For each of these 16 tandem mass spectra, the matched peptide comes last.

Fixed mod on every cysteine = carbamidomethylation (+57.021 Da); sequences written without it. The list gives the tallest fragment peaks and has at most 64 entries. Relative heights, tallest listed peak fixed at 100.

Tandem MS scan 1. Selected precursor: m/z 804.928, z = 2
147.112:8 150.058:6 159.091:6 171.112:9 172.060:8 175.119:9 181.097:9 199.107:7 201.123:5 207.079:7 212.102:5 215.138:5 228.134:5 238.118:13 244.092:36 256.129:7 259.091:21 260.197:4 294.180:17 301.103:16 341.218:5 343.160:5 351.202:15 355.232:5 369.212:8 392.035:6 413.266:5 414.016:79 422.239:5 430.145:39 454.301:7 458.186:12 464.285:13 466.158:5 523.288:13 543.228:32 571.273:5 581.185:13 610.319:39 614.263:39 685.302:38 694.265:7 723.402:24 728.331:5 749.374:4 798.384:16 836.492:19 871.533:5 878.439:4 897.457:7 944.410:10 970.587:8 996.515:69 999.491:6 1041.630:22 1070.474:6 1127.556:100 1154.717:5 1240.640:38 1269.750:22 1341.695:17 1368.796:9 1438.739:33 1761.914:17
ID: LGPTLMCLLSTQFK [secure, 99%]
Modified residues: only the fixed ones; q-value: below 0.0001; Residues whose order the peaks leave open: L1-G2
Labelled peaks:
- 147.112: y1
- 171.112: b2
- 181.097: internal PT-H2O
- 199.107: internal PT
- 201.123: internal LS
- 215.138: internal TL
- 238.118: internal GPT-H2O
- 256.129: internal GPT
- 294.180: y2
- 341.218: a4
- 351.202: b4-H2O
- 369.212: b4
- 422.239: y3
- 464.285: b5-H2O
- 523.288: y4
- 610.319: y5
- 723.402: y6
- 836.492: y7
- 996.515: y8
- 1127.556: y9
- 1240.640: y10
- 1341.695: y11
- 1438.739: y12

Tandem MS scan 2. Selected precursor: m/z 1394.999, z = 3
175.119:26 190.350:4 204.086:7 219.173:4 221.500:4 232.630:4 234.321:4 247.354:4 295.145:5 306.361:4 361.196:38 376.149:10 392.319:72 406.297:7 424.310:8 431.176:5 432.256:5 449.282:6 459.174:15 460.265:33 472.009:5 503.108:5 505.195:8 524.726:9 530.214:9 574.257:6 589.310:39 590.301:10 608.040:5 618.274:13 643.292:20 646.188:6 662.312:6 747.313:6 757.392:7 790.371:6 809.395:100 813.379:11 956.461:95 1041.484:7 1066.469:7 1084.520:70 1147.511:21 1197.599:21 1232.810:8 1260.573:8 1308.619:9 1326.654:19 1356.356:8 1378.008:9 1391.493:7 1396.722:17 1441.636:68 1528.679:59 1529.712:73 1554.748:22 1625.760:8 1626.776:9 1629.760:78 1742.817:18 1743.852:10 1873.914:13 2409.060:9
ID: FFPYDEIETEAVLAIDDDIIMLTSDELQFGYEVWR [secure, 99%]
Modified residues: none; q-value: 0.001; Residues whose order the peaks leave open: P3-V12, I15-I20, S24-D25, G30-Y31
Labelled peaks:
- 175.119: y1
- 295.145: b2
- 361.196: y2
- 376.149: internal PYD
- 431.176: internal ETEA
- 459.174: internal IDDD
- 460.265: y3
- 505.195: internal PYDE
- 589.310: y4
- 590.301: y9-H2O 2+
- 618.274: internal PYDEI
- 809.395: y6
- 956.461: y7
- 1084.520: y8
- 1197.599: y9
- 1308.619: y10-H2O
- 1326.654: y10
- 1441.636: b12
- 1528.679: y12
- 1554.748: b13
- 1625.760: b14
- 1626.776: b14 isotope
- 1629.760: y13
- 1742.817: y14
- 1873.914: y15

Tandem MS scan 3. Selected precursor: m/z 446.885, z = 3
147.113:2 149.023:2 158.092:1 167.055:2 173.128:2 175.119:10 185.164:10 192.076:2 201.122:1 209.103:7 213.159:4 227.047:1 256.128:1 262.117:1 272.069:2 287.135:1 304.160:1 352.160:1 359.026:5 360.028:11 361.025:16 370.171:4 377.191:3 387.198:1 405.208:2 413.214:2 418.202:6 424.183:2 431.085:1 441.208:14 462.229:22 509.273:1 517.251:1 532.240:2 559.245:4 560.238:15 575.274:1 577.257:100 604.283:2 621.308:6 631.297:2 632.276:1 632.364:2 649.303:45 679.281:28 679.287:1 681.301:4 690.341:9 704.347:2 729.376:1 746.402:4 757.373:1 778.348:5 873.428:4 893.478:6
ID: AHPASNAIDGTER [secure, 99%]
Modified residues: none; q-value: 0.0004; Residues whose order the peaks leave open: A1-H2, S5-A7
Labelled peaks:
- 158.092: y1-NH3
- 175.119: y1
- 209.103: b2
- 256.128: internal PAS
- 287.135: y2-NH3
- 304.160: y2
- 370.171: internal PASN
- 377.191: b4
- 387.198: y3-H2O
- 405.208: y3
- 441.208: precursor-NH3 3+
- 462.229: y4
- 517.251: y10 2+
- 559.245: y5-H2O
- 577.257: y5
- 621.308: a7
- 631.297: b7-H2O
- 632.276: b7-NH3
- 649.303: b7
- 690.341: y6

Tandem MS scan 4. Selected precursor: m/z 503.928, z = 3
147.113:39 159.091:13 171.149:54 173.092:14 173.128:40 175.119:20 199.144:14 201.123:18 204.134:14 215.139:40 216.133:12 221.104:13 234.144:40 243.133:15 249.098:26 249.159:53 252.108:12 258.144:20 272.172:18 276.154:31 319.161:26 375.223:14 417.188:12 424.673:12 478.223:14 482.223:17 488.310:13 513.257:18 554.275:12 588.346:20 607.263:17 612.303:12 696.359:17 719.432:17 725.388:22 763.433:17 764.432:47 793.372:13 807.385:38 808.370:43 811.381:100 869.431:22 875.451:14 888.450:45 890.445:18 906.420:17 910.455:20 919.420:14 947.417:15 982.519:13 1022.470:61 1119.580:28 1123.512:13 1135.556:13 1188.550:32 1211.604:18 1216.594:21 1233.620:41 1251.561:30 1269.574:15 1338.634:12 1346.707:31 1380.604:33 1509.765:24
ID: YLNHIDHEIVEK [secure, 99%]
Modified residues: none; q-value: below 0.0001; Residues whose order the peaks leave open: D6-E8
Labelled peaks:
- 147.113: y1
- 249.159: a2
- 258.144: y2-H2O
- 276.154: y2
- 375.223: y3
- 488.310: y4
- 869.431: y7
- 982.519: y8
- 1022.470: b8
- 1119.580: y9
- 1135.556: b9
- 1216.594: b10-H2O
- 1233.620: y10
- 1346.707: y11
- 1509.765: precursor

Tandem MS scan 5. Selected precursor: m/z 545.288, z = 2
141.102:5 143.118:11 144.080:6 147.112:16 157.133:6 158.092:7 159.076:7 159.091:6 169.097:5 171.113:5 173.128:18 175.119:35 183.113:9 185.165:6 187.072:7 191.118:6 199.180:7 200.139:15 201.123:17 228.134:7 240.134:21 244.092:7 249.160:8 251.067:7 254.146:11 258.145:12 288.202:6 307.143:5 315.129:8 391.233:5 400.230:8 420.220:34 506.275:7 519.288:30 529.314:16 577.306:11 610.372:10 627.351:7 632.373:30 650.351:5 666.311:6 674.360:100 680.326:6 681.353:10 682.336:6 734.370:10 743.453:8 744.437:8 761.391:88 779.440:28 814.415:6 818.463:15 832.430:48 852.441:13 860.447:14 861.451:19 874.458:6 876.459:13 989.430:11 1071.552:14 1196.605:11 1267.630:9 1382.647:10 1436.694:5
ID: GSLASPAFSPR [secure, 99%]
Modified residues: none; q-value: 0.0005; Residues whose order the peaks leave open: G1-L3, F8-P10
Labelled peaks:
- 158.092: y1-NH3
- 175.119: y1
- 240.134: b3-H2O
- 258.145: b3
- 506.275: y4
- 577.306: y5
- 674.360: y6
- 761.391: y7
- 814.415: y8-H2O
- 832.430: y8

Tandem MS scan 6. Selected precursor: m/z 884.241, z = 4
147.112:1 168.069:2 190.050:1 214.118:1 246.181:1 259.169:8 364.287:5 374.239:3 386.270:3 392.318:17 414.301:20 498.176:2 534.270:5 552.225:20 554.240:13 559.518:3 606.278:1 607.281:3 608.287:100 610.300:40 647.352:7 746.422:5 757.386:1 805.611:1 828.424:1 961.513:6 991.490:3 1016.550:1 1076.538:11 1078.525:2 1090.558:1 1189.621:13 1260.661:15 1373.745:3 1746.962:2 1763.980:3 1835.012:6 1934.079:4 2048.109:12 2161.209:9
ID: APSTWLTAYVVKVFSLAVNLIAIDSQVLCGAVK [secure, 99%]
Modified residues: only the fixed ones; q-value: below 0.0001; Residues whose order the peaks leave open: A1-T7, K12-L16, A22-I23, S25-Q26, G30-A31
Labelled peaks:
- 147.112: y1
- 246.181: y2
- 374.239: y4
- 534.270: y5
- 647.352: y6
- 746.422: y7
- 757.386: b7
- 828.424: b8
- 961.513: y9
- 991.490: b9
- 1076.538: y10
- 1090.558: b10
- 1189.621: b11
- 1260.661: y12
- 1373.745: y13
- 1763.980: b16
- 1835.012: b17
- 1934.079: b18
- 2048.109: b19
- 2161.209: b20

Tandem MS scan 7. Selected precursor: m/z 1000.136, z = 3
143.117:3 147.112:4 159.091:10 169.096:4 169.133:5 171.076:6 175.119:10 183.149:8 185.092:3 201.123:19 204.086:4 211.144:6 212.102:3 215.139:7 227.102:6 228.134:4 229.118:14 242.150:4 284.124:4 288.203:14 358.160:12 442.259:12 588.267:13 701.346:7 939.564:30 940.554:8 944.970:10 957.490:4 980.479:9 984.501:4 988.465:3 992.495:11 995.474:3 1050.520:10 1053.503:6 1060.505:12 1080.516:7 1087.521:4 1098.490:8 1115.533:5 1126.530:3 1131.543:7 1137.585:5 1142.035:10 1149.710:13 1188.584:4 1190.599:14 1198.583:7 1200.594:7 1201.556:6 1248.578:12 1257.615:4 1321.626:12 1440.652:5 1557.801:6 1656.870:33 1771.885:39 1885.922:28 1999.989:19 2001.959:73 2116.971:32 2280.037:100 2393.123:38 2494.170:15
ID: DLEFTIYDDDDVSPFLEGLEERPQR [probable, 90%]
Modified residues: none; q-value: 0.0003; Residues whose order the peaks leave open: D1-L2, S13-Q24
Labelled peaks:
- 175.119: y1
- 185.092: internal SP
- 201.123: a2
- 215.139: internal TI
- 229.118: b2
- 358.160: b3
- 588.267: b5-H2O
- 701.346: b6-H2O
- 1557.801: y13
- 1656.870: y14
- 1771.885: y15
- 2001.959: y17
- 2116.971: y18
- 2280.037: y19
- 2393.123: y20
- 2494.170: y21

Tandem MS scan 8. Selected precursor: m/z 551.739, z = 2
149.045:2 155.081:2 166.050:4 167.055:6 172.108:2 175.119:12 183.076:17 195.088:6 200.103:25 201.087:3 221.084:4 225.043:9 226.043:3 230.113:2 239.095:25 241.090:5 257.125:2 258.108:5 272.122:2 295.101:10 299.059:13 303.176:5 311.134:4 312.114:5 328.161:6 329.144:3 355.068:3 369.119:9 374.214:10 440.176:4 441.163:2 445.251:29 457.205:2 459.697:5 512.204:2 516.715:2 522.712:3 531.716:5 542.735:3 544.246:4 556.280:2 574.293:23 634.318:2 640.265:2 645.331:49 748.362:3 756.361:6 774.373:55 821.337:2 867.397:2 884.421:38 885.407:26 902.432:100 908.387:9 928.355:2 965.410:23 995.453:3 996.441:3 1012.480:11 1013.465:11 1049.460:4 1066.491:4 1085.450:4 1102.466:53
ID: HGCNSGSIDR [probable, 90%]
Modified residues: only the fixed ones; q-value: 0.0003; Residues whose order the peaks leave open: S5-D9
Labelled peaks:
- 175.119: y1
- 195.088: b2
- 542.735: precursor-H2O 2+
- 634.318: y6
- 748.362: y7
- 908.387: y8
- 928.355: b9
- 965.410: y9
- 1102.466: precursor

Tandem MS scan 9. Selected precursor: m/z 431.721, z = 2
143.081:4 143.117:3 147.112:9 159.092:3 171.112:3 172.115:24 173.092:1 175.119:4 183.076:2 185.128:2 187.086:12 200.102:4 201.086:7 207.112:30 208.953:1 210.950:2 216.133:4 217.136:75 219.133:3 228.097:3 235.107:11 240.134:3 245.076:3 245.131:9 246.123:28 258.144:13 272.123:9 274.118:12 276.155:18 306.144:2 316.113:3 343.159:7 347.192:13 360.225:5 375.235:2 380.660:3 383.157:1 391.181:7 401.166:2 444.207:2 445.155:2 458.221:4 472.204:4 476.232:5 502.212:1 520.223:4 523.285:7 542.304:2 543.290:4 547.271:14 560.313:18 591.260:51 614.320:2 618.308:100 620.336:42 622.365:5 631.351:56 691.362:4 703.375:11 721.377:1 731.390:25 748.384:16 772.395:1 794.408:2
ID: MIAAEAEK [secure, 99%]
Modified residues: none; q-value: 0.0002; Residues whose order the peaks leave open: none
Labelled peaks:
- 147.112: y1
- 217.136: a2
- 245.131: b2
- 258.144: y2-H2O
- 272.123: internal AAE
- 276.155: y2
- 343.159: internal AAEA
- 347.192: y3
- 401.166: internal AEAE
- 458.221: y4-H2O
- 476.232: y4
- 547.271: y5
- 618.308: y6
- 731.390: y7

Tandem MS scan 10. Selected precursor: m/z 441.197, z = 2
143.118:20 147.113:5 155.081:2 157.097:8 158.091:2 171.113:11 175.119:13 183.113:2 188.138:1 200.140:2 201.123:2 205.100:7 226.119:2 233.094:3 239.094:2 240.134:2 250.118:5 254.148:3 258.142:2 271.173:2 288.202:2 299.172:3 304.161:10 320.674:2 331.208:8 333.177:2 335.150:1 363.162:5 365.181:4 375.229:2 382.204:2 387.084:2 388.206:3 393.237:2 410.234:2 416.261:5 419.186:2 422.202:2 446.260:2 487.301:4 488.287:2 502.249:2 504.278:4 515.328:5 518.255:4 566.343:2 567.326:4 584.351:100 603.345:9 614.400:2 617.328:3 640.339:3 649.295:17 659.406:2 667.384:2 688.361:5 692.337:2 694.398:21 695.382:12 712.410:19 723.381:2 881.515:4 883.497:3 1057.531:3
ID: TMMVDER [probable, 90%]
Modified residues: none; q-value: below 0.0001; Residues whose order the peaks leave open: T1-M2
Labelled peaks:
- 158.091: y1-NH3
- 175.119: y1
- 205.100: a2
- 233.094: b2
- 304.161: y2
- 419.186: y3
- 518.255: y4
- 649.295: y5

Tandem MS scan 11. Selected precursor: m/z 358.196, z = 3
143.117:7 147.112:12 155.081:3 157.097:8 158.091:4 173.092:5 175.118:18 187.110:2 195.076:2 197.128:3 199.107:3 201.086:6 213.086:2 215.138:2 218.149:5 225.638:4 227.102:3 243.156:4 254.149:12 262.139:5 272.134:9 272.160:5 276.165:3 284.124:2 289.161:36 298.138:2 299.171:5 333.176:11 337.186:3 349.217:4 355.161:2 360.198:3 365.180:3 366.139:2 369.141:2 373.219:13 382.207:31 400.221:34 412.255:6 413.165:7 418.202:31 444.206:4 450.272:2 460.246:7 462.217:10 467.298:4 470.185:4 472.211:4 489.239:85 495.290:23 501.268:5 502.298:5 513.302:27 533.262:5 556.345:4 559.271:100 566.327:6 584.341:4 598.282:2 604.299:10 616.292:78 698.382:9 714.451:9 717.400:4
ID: KEAAALEQGR [probable, 85%]
Modified residues: none; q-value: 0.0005; Residues whose order the peaks leave open: K1-A4, A5-L6, Q8-G9
Labelled peaks:
- 158.091: y1-NH3
- 175.118: y1
- 337.186: y6 2+
- 360.198: y3
- 382.207: b4-H2O
- 400.221: b4
- 472.211: y4-NH3
- 489.239: y4
- 556.345: a6
- 566.327: b6-H2O
- 584.341: b6

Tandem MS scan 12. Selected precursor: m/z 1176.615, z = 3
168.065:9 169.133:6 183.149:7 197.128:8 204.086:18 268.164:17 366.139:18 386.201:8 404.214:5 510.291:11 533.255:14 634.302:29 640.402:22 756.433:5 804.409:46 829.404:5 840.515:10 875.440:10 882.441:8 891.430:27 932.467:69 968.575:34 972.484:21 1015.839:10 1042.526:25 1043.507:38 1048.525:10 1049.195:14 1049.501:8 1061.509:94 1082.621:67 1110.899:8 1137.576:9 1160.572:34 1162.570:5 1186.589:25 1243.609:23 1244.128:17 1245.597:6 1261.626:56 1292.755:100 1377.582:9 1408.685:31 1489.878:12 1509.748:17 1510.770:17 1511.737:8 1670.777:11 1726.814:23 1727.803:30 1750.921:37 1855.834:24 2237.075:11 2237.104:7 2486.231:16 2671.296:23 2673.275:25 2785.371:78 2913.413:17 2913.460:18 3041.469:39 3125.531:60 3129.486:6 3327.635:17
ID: KLVAEVSLQNPLPVALEGCTFTVEGAGLTEEQK [secure, 99%]
Modified residues: only the fixed ones; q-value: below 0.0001; Residues whose order the peaks leave open: K1-V6, S7-L8, P11-L12, P13-L16, E17-C19, G27-L28, E31-K33
Labelled peaks:
- 169.133: internal PV-CO
- 197.128: internal PV
- 268.164: internal PVA
- 386.201: y3-H2O
- 404.214: y3
- 510.291: internal PVALE
- 533.255: y4
- 634.302: y5
- 640.402: b6
- 804.409: y7
- 840.515: b8
- 875.440: y8
- 932.467: y9
- 968.575: b9
- 1043.507: y10-H2O
- 1061.509: y10
- 1082.621: b10
- 1160.572: y11
- 1243.609: y12-H2O
- 1261.626: y12
- 1292.755: b12
- 1408.685: y13
- 1509.748: y14
- 1855.834: y17
- 2671.296: y25-NH3

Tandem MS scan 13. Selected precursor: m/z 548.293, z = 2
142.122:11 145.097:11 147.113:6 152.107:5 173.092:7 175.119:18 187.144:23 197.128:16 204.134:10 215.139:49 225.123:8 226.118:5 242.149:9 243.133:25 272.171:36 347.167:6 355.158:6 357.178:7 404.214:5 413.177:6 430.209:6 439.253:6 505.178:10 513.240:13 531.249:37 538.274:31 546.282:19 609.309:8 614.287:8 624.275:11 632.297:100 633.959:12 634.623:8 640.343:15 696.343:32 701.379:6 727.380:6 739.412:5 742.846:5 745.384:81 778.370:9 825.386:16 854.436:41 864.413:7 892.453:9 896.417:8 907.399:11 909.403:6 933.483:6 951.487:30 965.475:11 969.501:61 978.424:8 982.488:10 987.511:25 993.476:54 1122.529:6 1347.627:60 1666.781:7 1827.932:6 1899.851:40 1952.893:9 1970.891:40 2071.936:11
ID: LQDVHVAEGK [probable, 90%]
Modified residues: none; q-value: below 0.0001; Residues whose order the peaks leave open: H5-V6, A7-E8
Labelled peaks:
- 147.113: y1
- 204.134: y2
- 225.123: b2-NH3
- 242.149: b2
- 357.178: b3
- 404.214: y4
- 640.343: y6
- 739.412: y7
- 854.436: y8
- 892.453: b8
- 965.475: y9-NH3
- 982.488: y9

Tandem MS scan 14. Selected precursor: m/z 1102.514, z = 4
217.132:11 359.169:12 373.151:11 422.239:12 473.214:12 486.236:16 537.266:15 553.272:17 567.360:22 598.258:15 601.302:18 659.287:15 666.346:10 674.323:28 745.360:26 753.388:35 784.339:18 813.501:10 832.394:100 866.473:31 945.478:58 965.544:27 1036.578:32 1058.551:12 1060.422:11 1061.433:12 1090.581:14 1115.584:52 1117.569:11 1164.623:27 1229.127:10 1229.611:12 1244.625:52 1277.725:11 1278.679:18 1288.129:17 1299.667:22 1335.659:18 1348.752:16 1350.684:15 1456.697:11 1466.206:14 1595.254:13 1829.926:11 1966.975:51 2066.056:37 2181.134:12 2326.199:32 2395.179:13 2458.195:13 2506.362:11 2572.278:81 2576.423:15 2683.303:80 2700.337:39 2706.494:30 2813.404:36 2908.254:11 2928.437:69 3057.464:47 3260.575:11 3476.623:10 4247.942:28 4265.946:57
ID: AAPFNNWMESAMEDLQDMFIVHTIEEIEGLISAHDQFK [secure, 99%]
Modified residues: none; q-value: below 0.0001; Residues whose order the peaks leave open: A1-M12, F19-I20, T23-I27, Q36-K38
Labelled peaks:
- 359.169: internal PFN
- 422.239: y3
- 473.214: internal PFNN
- 537.266: y4
- 598.258: b6-NH3
- 674.323: y5
- 745.360: y6
- 784.339: b7-NH3
- 832.394: y7
- 945.478: y8
- 1058.551: y9
- 1115.584: y10
- 1229.127: y21 2+
- 1244.625: y11
- 1350.684: y23 2+
- 1829.926: y16
- 1966.975: y17
- 2066.056: y18
- 2326.199: y20
- 2572.278: y22
- 2683.303: y23-NH3
- 2700.337: y23
- 2813.404: y24
- 2928.437: y25
- 3057.464: y26
- 4247.942: y36-NH3

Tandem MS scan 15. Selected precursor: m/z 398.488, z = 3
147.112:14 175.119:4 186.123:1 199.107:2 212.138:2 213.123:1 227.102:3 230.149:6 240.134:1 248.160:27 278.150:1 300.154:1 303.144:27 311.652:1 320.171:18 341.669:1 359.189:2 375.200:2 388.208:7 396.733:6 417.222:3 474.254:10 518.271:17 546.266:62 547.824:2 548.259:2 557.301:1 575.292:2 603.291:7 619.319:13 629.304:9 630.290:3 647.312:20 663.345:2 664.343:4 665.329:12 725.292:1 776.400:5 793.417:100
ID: CNGHASECMK [probable, 90%]
Modified residues: only the fixed ones; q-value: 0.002; Residues whose order the peaks leave open: C1-H4, A5-C8
Labelled peaks:
- 147.112: y1
- 278.150: y2
- 725.292: y6

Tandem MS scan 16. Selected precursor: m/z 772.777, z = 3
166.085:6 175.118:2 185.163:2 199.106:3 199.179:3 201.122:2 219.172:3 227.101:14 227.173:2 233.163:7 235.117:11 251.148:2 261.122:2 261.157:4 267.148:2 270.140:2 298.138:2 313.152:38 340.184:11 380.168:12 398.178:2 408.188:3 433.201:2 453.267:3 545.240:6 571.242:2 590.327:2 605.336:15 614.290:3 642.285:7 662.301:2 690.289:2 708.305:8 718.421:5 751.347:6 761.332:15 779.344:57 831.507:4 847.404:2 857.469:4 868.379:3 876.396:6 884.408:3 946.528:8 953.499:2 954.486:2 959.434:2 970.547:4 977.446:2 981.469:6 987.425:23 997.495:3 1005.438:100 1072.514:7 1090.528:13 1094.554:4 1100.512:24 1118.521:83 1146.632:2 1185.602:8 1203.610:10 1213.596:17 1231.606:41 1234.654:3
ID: VTDKVLNSIISSLDLLPYGLR [probable, 90%]
Modified residues: none; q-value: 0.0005; Residues whose order the peaks leave open: V1-T2, D3-S8, I10-S11, S12-L13, P17-L20
Labelled peaks:
- 175.118: y1
- 201.122: b2
- 298.138: b3-H2O
- 605.336: y5
- 718.421: y6
- 831.507: y7
- 857.469: b8
- 946.528: y8
- 970.547: b9
- 1146.632: y10

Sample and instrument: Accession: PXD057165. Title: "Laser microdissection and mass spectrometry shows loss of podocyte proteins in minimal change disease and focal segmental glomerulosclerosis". Origin (species): Homo sapiens. Observational proteomic study comparing podocyte proteins in laser-microdissected glomeruli from kidney biopsies of adults with minimal change disease and primary focal segmental glomerulosclerosis against membranous nephropathy (proteinuric control) and time-zero kidney transplant biopsies (nonproteinuric control). Each case was processed and analysed separately by label-free LC-MS/MS. Sample details: material: kidney glomeruli (laser-microdissected, FFPE biopsy); clinical group: membranous nephropathy. The enzyme used for digestion was trypsin. The spectra were recorded on Q Exactive.